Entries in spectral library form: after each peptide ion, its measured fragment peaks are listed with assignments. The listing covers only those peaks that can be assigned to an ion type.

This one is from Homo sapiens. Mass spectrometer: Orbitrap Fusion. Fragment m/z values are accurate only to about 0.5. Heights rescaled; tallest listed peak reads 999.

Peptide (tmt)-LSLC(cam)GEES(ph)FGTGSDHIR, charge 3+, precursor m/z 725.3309
175.05=324 y1
288.14=215 y2
315.21=118 a1
343.17=407 b1
393.34=194 y7(2+)
421.72=259 y8(2+)
425.13=556 y3
429.25=153 y11(3+)
430.19=500 b2
515.23=216 a3
529.88=149 y10-98(2+)
543.26=579 b3
627.27=246 y5
628.24=121 y5 13C
684.28=624 y6
685.25=366 y6 13C
693.03=494 prec-98(3+)
703.26=574 b4
704.24=324 b4 13C
760.24=589 b5
761.27=338 b5 13C
785.26=345 y7
786.38=217 y7 13C
842.30=999 y8
843.30=603 y8 13C
861.38=195 a6
889.40=652 b6
890.39=460 b6 13C
990.38=145 a7
1018.35=245 b7
ID confidence: high

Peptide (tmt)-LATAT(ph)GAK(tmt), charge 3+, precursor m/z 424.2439
252.72=156 y3(2+)
284.71=85 b4-18(2+)
329.76=147 y5-98(2+)
335.16=580 b5-98(2+)
375.25=33 b5-18(2+)
376.24=999 y1
399.21=571 b7-98(2+)
414.23=147 b2
415.17=25 b2 13C
487.24=152 a3 or y3-17
497.25=61 b3-18
504.23=142 y3
515.26=237 b3
516.28=17 b3 13C
586.30=422 b4
658.37=22 y5-98
669.32=91 b5-98
ID confidence: very high

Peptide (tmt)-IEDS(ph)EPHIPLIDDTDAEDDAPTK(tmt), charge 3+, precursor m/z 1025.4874
343.16=102 b1
376.17=284 y1
393.25=192 b5-98(2+)
472.21=158 b2
477.29=122 y2
510.31=833 b7-98(2+)
559.32=398 a3 or b7(2+)
566.73=171 b8-98(2+)
574.28=950 y3
575.24=245 y3 13C
587.29=276 b3
615.44=142 b9-98(2+)
645.34=713 y4
646.31=268 y4 13C
656.27=224 b4-98
657.20=74 b4-98 13C
742.25=68 y5-18
760.33=230 y5
785.30=999 b5-98
786.24=376 b5-98 13C
882.32=230 b6-98
991.32=104 b15-18(2+)
1004.33=112 y7
1005.32=77 y7 13C
1075.48=198 y8
1076.45=148 y8 13C
1117.36=77 b7
1190.42=82 y9
1291.55=73 y10
1292.40=69 y10 13C
1521.52=126 y12
1522.51=110 y12 13C
1844.83=89 y15
ID confidence: very high

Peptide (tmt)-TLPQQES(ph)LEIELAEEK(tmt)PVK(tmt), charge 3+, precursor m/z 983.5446
376.21=222 y1
444.27=272 b2
465.32=214 y4(2+)
572.25=392 y3
807.70=148 y10(2+)
872.29=222 y11(2+)
926.39=238 b6
927.43=169 b6 13C
929.59=166 y4
963.20=342 y13-98(2+)
1058.73=151 y5
1140.26=552 b16-98(2+)
1189.46=281 b16(2+) or b8-17
1204.40=999 y17-98(2+) or y16(2+)
1260.84=190 y18-98(2+)
ID confidence: high